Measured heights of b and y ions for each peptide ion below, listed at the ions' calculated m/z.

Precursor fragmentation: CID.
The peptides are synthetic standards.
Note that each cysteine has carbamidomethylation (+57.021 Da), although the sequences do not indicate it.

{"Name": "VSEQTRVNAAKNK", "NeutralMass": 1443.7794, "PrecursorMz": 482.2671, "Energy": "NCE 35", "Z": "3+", "peakList": [[187.11,7.0,"b2+"],[261.16,1.0,"y2+"],[323.19,1.0,"y6++"],[351.18,6.0,"b6++"],[372.72,2.0,"y7++"],[389.25,3.0,"y3+"],[400.72,3.0,"b7++"],[444.21,10.0,"b4+"],[450.77,27.0,"y8++"],[457.74,5.0,"b8++"],[460.29,8.0,"y4+"],[493.26,2.0,"b9++"],[501.30,12.0,"y9++"],[531.32,3.0,"y5+"],[545.26,2.0,"b5+"],[565.33,19.0,"y10++"],[592.82,3.0,"b11++"],[629.85,61.0,"y11++"],[645.37,5.0,"y6+"],[649.84,4.0,"b12++"],[673.36,100.0,"y12++"],[701.36,2.0,"b6+"],[744.44,2.0,"y7+"]]}

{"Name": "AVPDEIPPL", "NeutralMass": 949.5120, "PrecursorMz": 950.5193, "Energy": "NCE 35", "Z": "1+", "peakList": [[326.21,100.0,"y3+"],[439.29,3.0,"y4+"],[512.24,3.0,"b5+"],[625.32,53.0,"b6+"],[722.37,9.0,"b7+"],[780.41,47.0,"y7+"],[819.42,4.0,"b8+"]]}

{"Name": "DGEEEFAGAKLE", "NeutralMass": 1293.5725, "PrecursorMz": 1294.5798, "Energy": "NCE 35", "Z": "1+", "peakList": [[389.24,3.0,"y3+"],[431.14,2.0,"b4+"],[460.28,2.0,"y4+"],[517.30,11.0,"y5+"],[560.18,3.0,"b5+"],[588.34,13.0,"y6+"],[707.25,3.0,"b6+"],[735.40,13.0,"y7+"],[778.29,9.0,"b7+"],[835.31,7.0,"b8+"],[864.45,9.0,"y8+"],[906.35,34.0,"b9+"],[993.49,12.0,"y9+"],[1034.44,9.0,"b10+"],[1122.53,3.0,"y10+"],[1147.53,100.0,"b11+"],[1179.55,72.0,"y11+"]]}

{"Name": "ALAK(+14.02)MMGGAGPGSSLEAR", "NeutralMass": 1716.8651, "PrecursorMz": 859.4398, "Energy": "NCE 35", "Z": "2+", "peakList": [[246.16,8.0,"y2+"],[375.20,6.0,"y3+"],[398.28,6.0,"b4+"],[423.22,1.0,"b9++"],[437.22,2.0,"y9++"],[451.73,2.0,"b10++"],[472.74,3.0,"y10++"],[488.28,6.0,"y4+"],[500.26,6.0,"b11++"],[501.25,11.0,"y11++"],[528.77,2.0,"b12++"],[529.32,38.0,"b5+"],[572.29,3.0,"b13++"],[575.31,9.0,"y5+"],[595.29,4.0,"y13++"],[615.80,5.0,"b14++"],[660.36,34.0,"b6+"],[662.35,6.0,"y6+"],[672.34,3.0,"b15++"],[717.38,12.0,"b7+"],[719.37,8.0,"y7+"],[731.86,38.0,"y15++"],[736.87,7.0,"b16++"],[767.38,51.0,"y16++"],[772.38,7.0,"b17++"],[774.40,13.0,"b8+"],[816.42,42.0,"y8+"],[823.92,19.0,"y17++"],[845.44,29.0,"b9+"],[873.44,49.0,"y9+"],[902.46,15.0,"b10+"],[944.48,20.0,"y10+"],[999.51,3.0,"b11+"],[1001.50,34.0,"y11+"],[1056.53,8.0,"b12+"],[1058.52,91.0,"y12+"],[1143.56,7.0,"b13+"],[1189.56,100.0,"y13+"],[1230.60,14.0,"b14+"],[1320.60,69.0,"y14+"],[1343.68,6.0,"b15+"],[1462.71,3.0,"y15+"],[1472.72,36.0,"b16+"],[1533.75,4.0,"y16+"],[1543.76,9.0,"b17+"]]}

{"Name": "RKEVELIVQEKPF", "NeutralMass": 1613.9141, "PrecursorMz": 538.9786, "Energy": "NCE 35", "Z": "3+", "peakList": [[166.09,8.9,"y1+"],[263.14,40.0,"y2+"],[285.20,3.3,"b2+"],[321.68,4.4,"b5++"],[324.67,7.8,"y5++"],[374.21,30.0,"y6++"],[378.22,30.0,"b6++"],[391.23,16.7,"y3+"],[414.25,20.0,"b3+"],[430.75,10.0,"y7++"],[434.77,73.3,"b7++"],[484.30,93.3,"b8++"],[487.29,4.4,"y8++"],[513.31,21.1,"b4+"],[520.28,43.3,"y4+"],[548.33,10.0,"b9++"],[551.81,10.0,"y9++"],[601.34,3.3,"y10++"],[612.85,27.8,"b10++"],[642.36,20.0,"b5+"],[648.34,74.5,"y5+"],[676.90,100.0,"b11++"],[725.42,11.1,"b12++"],[729.91,2.2,"y12++"],[747.40,85.5,"y6+"],[755.44,28.9,"b6+"],[860.49,14.4,"y7+"],[868.53,30.0,"b7+"],[967.59,6.7,"b8+"],[973.57,1.1,"y8+"],[1095.65,1.1,"b9+"],[1224.69,2.2,"b10+"]]}